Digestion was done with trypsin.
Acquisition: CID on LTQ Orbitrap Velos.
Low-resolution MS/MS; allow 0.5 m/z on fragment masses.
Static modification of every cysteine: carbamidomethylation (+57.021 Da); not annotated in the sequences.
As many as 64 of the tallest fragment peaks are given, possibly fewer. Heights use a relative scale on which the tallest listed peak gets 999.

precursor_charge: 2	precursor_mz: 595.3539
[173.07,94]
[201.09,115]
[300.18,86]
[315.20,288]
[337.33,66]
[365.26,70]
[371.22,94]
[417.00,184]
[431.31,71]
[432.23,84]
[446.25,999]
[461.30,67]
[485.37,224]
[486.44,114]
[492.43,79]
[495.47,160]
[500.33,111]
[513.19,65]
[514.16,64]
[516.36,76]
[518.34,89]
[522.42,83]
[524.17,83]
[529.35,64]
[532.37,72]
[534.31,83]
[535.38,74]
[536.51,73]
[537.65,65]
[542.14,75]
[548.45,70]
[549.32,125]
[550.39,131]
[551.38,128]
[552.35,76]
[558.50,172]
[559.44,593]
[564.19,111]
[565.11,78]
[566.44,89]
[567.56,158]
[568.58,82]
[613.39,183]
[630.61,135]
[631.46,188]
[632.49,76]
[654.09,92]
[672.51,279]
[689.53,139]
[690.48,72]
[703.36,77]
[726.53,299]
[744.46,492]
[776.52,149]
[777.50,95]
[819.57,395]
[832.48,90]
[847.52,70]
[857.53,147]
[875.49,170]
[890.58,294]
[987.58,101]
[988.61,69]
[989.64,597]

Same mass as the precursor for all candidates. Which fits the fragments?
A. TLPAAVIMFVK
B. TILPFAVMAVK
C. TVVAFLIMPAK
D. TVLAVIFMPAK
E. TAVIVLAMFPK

TVVAFLIMPAK, listed as C. Matched b and y ions by option: 1 for A, 1 for B, 15 for C, 7 for D and 2 for E.

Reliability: firm
Peaks accounted for: 201.09 b2; 300.18 b3; 315.20 y3; 371.22 b4; 446.25 y4; 495.47 y9++; 500.33 b5-H2O; 518.34 b5; 559.44 y5; 613.39 b6-H2O; 631.46 b6; 632.49 b6 isotope; 672.51 y6; 726.53 b7-H2O; 744.46 b7; 819.57 y7; 847.52 a8; 857.53 b8-H2O; 875.49 b8; 890.58 y8; 989.64 y9